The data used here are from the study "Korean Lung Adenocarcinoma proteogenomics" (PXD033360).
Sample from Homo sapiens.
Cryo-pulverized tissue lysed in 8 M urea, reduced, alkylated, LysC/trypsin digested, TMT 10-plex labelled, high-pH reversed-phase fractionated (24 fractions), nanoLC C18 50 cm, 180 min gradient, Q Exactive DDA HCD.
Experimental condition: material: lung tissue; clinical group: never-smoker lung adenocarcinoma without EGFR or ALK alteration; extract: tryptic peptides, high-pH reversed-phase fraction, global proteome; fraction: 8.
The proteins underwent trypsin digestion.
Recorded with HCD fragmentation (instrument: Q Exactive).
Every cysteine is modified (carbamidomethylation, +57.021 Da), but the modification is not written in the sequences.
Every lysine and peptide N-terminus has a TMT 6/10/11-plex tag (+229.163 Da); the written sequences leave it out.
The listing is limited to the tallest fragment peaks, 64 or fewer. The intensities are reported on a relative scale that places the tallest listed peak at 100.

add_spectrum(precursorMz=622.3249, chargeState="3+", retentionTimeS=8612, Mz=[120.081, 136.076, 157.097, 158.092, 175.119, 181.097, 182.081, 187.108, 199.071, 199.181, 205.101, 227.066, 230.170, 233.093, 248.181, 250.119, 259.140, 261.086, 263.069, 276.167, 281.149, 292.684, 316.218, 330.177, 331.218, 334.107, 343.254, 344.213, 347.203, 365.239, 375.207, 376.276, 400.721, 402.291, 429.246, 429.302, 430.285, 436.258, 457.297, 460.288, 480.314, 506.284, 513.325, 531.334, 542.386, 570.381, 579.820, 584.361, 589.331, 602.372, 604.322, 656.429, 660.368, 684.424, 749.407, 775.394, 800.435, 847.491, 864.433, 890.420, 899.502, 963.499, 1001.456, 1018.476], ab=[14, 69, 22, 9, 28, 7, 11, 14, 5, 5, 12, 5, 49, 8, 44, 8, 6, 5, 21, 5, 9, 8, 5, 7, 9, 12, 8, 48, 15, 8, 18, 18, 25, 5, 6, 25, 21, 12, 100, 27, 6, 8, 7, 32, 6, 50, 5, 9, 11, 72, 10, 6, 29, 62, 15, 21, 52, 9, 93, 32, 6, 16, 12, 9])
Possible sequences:
  NLINYQDDAELATR (99%)
Chemical formula: C77[13C]4H130N21[15N]O28
Matched intensity: 49%
Protein: Catenin beta-1 (CTNNB1, P35222)
Position in protein: 138-151
Observed mass: 1863.953 Da
Ion assignments: 175.119 (y1), 276.167 (y2), 347.203 (y3), 460.288 (y4), 589.331 (y5), 660.368 (y6), 775.394 (y7), 890.420 (y8), 1018.476 (y9), 344.213 (b1), 457.297 (b2), 570.381 (b3), 684.424 (b4), 847.491 (b5), 158.092 (y1-NH3), 259.140 (y2-NH3), 330.177 (y3-NH3), 1001.456 (y9-NH3), 316.218 (a1), 429.302 (a2), 542.386 (a3), 656.429 (a4), 136.076 (immonium Y), 230.170 (cleaved tag)